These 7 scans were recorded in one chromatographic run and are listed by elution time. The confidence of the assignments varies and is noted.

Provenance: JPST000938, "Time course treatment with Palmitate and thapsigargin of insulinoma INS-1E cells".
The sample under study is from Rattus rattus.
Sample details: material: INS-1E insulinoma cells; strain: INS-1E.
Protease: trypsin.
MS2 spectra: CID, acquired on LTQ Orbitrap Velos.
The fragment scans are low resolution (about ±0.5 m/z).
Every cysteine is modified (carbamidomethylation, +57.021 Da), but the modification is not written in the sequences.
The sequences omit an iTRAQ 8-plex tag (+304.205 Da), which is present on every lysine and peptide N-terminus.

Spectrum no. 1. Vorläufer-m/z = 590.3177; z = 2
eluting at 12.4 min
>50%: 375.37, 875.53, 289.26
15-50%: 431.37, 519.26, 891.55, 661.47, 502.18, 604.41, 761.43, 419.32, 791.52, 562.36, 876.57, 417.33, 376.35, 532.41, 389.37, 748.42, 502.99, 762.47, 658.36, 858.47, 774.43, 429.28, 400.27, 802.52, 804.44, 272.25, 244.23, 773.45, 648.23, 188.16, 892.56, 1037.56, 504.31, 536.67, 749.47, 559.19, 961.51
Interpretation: NLETENR 0.85
Error: +0.9 ppm; Explained intensity: 30%; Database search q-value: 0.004; Observed mass: 1178.621 Da
Explained peaks: 272.25 y2-NH3, 289.26 y2, 400.27 y3-H2O, 419.32 b1, 504.31 a2, 519.26 y4, 532.41 b2, 648.23 y5, 661.47 b3, 761.43 y6, 891.55 b5, 892.56 b5 M+1

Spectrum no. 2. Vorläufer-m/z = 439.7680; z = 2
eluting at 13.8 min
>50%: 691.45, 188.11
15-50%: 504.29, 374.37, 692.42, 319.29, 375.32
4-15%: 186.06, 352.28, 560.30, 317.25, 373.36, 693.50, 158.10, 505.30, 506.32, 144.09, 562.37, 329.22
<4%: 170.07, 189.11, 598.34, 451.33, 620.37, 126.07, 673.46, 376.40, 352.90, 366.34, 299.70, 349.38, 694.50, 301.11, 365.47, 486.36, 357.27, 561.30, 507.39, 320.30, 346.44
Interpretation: unidentified
Observed mass: 877.521 Da

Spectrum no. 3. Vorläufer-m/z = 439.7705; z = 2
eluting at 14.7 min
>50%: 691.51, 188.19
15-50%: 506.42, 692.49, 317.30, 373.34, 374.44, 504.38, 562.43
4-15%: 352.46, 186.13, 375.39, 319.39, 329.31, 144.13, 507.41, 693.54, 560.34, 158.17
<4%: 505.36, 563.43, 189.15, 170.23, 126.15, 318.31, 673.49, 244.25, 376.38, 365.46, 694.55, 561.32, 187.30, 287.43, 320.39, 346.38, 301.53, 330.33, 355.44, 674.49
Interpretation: no peptide assigned
Observed mass: 877.526 Da

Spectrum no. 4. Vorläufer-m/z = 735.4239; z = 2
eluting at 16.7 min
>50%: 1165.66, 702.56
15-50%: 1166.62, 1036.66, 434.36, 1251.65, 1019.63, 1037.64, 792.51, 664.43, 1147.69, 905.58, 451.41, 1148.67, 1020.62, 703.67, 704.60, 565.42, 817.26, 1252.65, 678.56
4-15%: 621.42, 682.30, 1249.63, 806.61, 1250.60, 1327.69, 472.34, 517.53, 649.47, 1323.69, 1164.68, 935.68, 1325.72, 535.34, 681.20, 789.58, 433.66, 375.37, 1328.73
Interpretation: ETEQLNK 0.45; ETEQINK 0.45
The sequence fits with Ile and with Leu.
Observed mass: 1468.833 Da
Explained peaks (best match): 434.36 b1, 451.41 y1, 535.34 b2, 565.42 y2, 664.43 b3, 678.56 y3, 789.58 y4-NH3, 792.51 b4, 806.61 y4, 905.58 b5, 935.68 y5, 1019.63 b6, 1020.62 b6 M+1, 1036.66 y6, 1037.64 y6 M+1

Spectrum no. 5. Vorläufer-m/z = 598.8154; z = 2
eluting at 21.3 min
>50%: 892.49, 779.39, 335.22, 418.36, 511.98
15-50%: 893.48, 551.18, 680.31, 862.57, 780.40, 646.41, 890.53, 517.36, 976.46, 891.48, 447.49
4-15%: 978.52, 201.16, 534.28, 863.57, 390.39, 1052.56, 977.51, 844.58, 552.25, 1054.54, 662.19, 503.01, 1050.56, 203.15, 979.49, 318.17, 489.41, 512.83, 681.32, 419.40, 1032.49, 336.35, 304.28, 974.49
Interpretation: LVESECR 0.65
Observed mass: 1195.616 Da
Explained peaks: 318.17 y2-NH3, 335.22 y2, 390.39 a1, 418.36 b1, 419.40 b1 M+1, 489.41 a2, 517.36 b2, 534.28 y4-NH3, 551.18 y4, 552.25 y4 M+1, 646.41 b3, 680.31 y5, 681.32 y5 M+1, 779.39 y6, 780.40 y6 M+1, 844.58 b5-H2O, 862.57 b5, 863.57 b5 M+1

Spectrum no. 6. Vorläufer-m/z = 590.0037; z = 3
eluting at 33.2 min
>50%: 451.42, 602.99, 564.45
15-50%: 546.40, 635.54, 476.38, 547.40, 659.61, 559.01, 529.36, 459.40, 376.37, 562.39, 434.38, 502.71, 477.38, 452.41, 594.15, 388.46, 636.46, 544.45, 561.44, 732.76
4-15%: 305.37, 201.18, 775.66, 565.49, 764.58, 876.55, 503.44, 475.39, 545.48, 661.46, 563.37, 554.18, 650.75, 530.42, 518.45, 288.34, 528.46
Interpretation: EINTNQEALK 0.99
Error: -5.4 ppm; Explained intensity: 55%; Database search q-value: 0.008; Observed mass: 1766.989 Da
Explained peaks: 434.38 b1, 451.42 y1, 452.41 y1 M+1, 502.71 b6^2, 529.36 b2-H2O, 530.42 b2-H2O M+1, 546.40 y2-H2O, 564.45 y2, 565.49 y2 M+1, 602.99 b8^2, 635.54 y3, 636.46 y3 M+1, 659.61 b9^2, 661.46 b3, 764.58 y4, 876.55 b5

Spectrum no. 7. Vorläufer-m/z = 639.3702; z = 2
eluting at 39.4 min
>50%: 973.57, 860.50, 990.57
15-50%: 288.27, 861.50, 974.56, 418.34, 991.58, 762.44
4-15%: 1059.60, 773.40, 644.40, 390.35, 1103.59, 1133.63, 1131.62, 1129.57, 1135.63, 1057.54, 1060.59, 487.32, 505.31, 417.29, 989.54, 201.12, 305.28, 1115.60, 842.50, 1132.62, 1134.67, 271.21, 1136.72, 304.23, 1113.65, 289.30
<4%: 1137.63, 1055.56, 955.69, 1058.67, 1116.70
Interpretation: LSEQVELR 0.98
Error: -2.8 ppm; Explained intensity: 74%; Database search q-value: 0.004; Observed mass: 1276.726 Da
Explained peaks: 271.21 y2-NH3, 288.27 y2, 390.35 a1, 417.29 y3, 418.34 b1, 487.32 b2-H2O, 505.31 b2, 644.40 y5, 762.44 b4, 773.40 y6, 842.50 y7-H2O, 860.50 y7, 973.57 b6-NH3, 974.56 b6-NH3 M+1, 990.57 b6, 991.58 b6 M+1, 1103.59 b7